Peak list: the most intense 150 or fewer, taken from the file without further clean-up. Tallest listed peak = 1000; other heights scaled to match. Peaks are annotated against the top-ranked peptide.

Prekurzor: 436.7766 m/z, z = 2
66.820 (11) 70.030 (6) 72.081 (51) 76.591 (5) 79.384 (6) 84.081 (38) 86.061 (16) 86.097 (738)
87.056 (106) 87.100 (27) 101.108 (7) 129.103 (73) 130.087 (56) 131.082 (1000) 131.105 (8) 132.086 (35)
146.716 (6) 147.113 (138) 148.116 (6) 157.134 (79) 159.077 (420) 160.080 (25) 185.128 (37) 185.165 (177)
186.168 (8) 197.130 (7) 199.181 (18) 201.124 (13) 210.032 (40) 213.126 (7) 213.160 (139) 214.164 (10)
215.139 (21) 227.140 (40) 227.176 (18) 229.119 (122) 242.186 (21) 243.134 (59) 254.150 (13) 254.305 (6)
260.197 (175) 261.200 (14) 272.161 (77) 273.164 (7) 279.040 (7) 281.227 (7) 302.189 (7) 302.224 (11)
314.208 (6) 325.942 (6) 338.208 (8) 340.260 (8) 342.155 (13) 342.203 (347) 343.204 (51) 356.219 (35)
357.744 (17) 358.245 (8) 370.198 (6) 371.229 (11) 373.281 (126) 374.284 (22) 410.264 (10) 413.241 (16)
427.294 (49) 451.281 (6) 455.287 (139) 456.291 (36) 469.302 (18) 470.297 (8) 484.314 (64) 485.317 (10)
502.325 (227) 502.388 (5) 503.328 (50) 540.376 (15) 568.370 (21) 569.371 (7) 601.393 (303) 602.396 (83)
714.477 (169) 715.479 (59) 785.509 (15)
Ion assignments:
* 147.113 = y1
* 260.197 = y2
* 373.281 = y3
* 502.325 = y4
* 601.393 = y5
* 714.477 = y6
* 357.744 = y6(2+)
* 785.509 = y7
* 159.077 = b2
* 272.161 = b3
* 371.229 = b4
* 129.103 = y1-H2O
* 130.087 = y1-NH3
* 242.186 = y2-H2O
* 484.314 = y4-H2O
* 254.150 = b3-H2O
* 131.082 = a2
* 157.134 = internal AL-CO
* 185.128 = internal AL
* 185.165 = internal LV-CO
* 199.181 = internal LL-CO
* 201.124 = internal VE-CO
* 213.160 = internal LV
* 215.139 = internal EL-CO
* 227.176 = internal LL
* 229.119 = internal VE
* 243.134 = internal EL
* 338.208 = internal ELL-H2O
* 342.203 = internal LVE
* 356.219 = internal ELL
* 413.241 = internal ALVE
* 455.287 = internal LVEL
* 72.081 = immonium V
* 84.081 = immonium K-NH3
* 86.097 = immonium L/I
* 101.108 = immonium K
* 87.100 = immonium L/I 13C
* 132.086 = a2 13C
* 148.116 = y1 13C
* 160.080 = b2 13C
* 186.168 = internal LV-CO 13C
* 214.164 = internal LV 13C
* 261.200 = y2 13C
* 273.164 = b3 13C
* 343.204 = internal LVE 13C
* 358.245 = y6(2+) 13C
* 374.284 = y3 13C
* 456.291 = internal LVEL 13C
* 485.317 = y4-H2O 13C
* 503.328 = y4 13C
* 602.396 = y5 13C
* 715.479 = y6 13C
Best candidate: SALVELLK (0.99)
Chemical formula: C40H73N9O12
Precursor error: +0.9 ppm
Bond coverage: 7 of 7
Precursor neutral mass: 871.539 Da

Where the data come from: Taxonomy: Ursus arctos arctos. Sample conditions: material: blood plasma (EDTA); extract: 50K MWCO filter permeate. Proteins were proteolysed with trypsin. Spectra were acquired by HCD fragmentation; the instrument was Q Exactive HF.